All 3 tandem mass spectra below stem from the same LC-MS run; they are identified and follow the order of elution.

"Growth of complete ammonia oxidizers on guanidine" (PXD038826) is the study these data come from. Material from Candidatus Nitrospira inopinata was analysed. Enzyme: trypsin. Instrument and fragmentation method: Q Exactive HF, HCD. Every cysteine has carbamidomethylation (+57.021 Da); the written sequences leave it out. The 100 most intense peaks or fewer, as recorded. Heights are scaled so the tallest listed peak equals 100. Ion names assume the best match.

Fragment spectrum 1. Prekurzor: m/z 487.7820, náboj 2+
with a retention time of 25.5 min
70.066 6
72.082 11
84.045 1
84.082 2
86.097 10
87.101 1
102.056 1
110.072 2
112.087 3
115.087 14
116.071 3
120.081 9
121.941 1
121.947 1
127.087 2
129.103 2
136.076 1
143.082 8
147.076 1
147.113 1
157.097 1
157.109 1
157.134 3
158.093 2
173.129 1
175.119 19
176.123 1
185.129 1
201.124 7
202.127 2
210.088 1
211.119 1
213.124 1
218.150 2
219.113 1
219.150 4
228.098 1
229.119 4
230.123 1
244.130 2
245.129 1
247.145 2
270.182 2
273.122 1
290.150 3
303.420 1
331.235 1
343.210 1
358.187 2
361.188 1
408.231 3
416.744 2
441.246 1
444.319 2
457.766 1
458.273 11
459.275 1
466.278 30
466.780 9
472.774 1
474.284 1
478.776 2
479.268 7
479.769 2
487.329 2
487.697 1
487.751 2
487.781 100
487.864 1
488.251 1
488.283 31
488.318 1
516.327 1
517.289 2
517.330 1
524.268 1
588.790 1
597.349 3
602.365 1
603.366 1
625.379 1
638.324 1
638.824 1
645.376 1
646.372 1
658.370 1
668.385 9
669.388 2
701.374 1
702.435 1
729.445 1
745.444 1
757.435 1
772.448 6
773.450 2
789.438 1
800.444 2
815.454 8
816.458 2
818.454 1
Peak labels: 70.066 -> P immonium; 72.082 -> V immonium; 112.087 -> R-17 immonium; 115.087 -> a1; 120.081 -> F immonium; 143.082 -> b1; 157.109 -> y1-18; 158.093 -> y1-17; 175.119 -> y1; 176.123 -> y1 M+1; 219.113 -> internal-FA; 290.150 -> b2; 343.210 -> y6(2+); 361.188 -> b3; 408.231 -> y7-17(2+); 416.744 -> y7(2+); 441.246 -> y4-17; 458.273 -> y4; 459.275 -> y4 M+1; 478.776 -> precursor-18(2+); 479.268 -> precursor-17(2+); 479.769 -> precursor-17(2+) M+1; 487.781 -> precursor(2+); 488.283 -> precursor(2+) M+1; 517.289 -> b4; 597.349 -> y5-17; 668.385 -> y6-17; 669.388 -> y6-17 M+1; 701.374 -> b6; 772.448 -> a7; 773.450 -> a7 M+1; 800.444 -> b7; 815.454 -> y7-17; 816.458 -> y7-17 M+1
Top candidate: (carb)-VFARPSVR
Confidence: fairly confident
Not ruled out: none

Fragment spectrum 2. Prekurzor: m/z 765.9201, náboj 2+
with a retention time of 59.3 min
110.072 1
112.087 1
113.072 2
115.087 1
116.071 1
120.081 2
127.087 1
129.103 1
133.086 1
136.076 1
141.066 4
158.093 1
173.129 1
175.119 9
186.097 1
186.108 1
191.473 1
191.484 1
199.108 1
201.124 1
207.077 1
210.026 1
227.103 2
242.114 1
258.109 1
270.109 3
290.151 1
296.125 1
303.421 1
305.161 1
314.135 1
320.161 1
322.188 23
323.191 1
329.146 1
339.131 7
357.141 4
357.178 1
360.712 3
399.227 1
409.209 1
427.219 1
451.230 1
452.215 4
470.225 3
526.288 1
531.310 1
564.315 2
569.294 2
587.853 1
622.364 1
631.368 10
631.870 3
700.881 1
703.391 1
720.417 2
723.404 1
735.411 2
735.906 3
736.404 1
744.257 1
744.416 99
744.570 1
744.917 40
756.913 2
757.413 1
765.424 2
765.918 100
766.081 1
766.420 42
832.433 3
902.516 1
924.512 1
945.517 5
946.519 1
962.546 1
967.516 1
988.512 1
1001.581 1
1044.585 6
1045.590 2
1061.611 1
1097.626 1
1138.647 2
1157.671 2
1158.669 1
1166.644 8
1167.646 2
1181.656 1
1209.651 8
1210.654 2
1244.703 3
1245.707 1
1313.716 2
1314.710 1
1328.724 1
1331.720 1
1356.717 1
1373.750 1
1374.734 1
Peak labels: 112.087 -> R-17 immonium; 113.072 -> a1; 120.081 -> F immonium; 141.066 -> b1; 158.093 -> y1-17; 173.129 -> internal-SI-28; 175.119 -> y1; 201.124 -> internal-SI; 242.114 -> a2; 270.109 -> b2; 305.161 -> y2-17; 322.188 -> y2; 323.191 -> y2 M+1; 329.146 -> a3; 339.131 -> b3-18; 357.141 -> b3; 451.230 -> y3; 452.215 -> b4-18; 470.225 -> b4; 531.310 -> y8(2+); 564.315 -> y4; 569.294 -> b5; 587.853 -> y9(2+); 622.364 -> y10-18(2+); 631.368 -> y10(2+); 631.870 -> y10(2+) M+1; 703.391 -> y5-17; 720.417 -> y5; 756.913 -> precursor-18(2+); 757.413 -> precursor-18(2+) M+1; 765.918 -> precursor(2+); 766.420 -> precursor(2+) M+1; 832.433 -> y6-17; 945.517 -> y7-17; 946.519 -> y7-17 M+1; 962.546 -> y7; 967.516 -> b8; 1044.585 -> y8-17; 1045.590 -> y8-17 M+1; 1061.611 -> y8; 1157.671 -> y9-17; 1158.669 -> y9-17 M+1; 1181.656 -> a10; 1209.651 -> b10; 1210.654 -> b10 M+1; 1244.703 -> y10-17; 1245.707 -> y10-17 M+1; 1328.724 -> a11; 1356.717 -> b11; 1373.750 -> y11-17
Top candidate: (carb)-PESIVIERLEFR
Confidence: fairly confident
Not ruled out: none

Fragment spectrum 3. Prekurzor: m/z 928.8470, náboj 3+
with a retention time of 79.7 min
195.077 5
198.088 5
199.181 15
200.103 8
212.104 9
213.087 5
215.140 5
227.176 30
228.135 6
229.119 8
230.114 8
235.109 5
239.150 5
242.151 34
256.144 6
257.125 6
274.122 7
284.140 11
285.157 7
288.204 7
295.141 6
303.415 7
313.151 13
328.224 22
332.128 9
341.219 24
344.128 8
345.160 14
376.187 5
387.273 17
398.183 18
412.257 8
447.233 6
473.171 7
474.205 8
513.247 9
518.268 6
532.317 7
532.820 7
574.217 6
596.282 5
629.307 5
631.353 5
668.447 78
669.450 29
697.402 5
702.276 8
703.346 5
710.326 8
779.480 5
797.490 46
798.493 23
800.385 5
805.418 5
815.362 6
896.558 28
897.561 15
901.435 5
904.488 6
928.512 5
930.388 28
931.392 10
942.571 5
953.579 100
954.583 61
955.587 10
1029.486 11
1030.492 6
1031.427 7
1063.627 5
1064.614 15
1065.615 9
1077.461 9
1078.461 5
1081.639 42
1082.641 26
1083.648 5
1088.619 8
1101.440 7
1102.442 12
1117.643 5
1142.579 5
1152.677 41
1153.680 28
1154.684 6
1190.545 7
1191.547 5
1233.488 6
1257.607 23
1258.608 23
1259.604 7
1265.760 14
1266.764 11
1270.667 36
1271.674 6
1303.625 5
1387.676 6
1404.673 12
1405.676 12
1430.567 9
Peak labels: 199.181 -> a2; 200.103 -> internal-AQ; 212.104 -> internal-TQ-18; 215.140 -> internal-LT; 227.176 -> b2; 229.119 -> internal-LD; 230.114 -> internal-TQ; 242.151 -> internal-QL; 257.125 -> internal-AQG; 285.157 -> internal-QGV; 288.204 -> y2; 328.224 -> b3; 344.128 -> internal-PMD; 376.187 -> internal-LDF; 387.273 -> y3; 473.171 -> internal-PMDE; 532.317 -> y10-18(2+); 532.820 -> y10-18(2+) M+1; 574.217 -> internal-PMDET; 668.447 -> y6; 669.450 -> y6 M+1; 702.276 -> internal-PMDETQ; 779.480 -> y7-18; 797.490 -> y7; 798.493 -> y7 M+1; 800.385 -> b7; 896.558 -> y8; 897.561 -> y8 M+1; 901.435 -> b8; 953.579 -> y9; 954.583 -> y9 M+1; 955.587 -> y9 M+2; 1029.486 -> b9; 1030.492 -> b9 M+1; 1063.627 -> y10-18; 1064.614 -> y10-17; 1065.615 -> y10-17 M+1; 1081.639 -> y10; 1082.641 -> y10 M+1; 1083.648 -> y10 M+2; 1142.579 -> b10; 1152.677 -> y11; 1153.680 -> y11 M+1; 1154.684 -> y11 M+2; 1257.607 -> b11; 1258.608 -> b11 M+1; 1259.604 -> b11 M+2; 1265.760 -> y12; 1266.764 -> y12 M+1; 1404.673 -> b12; 1405.676 -> b12 M+1
Top candidate: ILTPMDETQLDFLLAQGVEPAIVLR picked at isotope +2
Confidence: confident
Not ruled out: none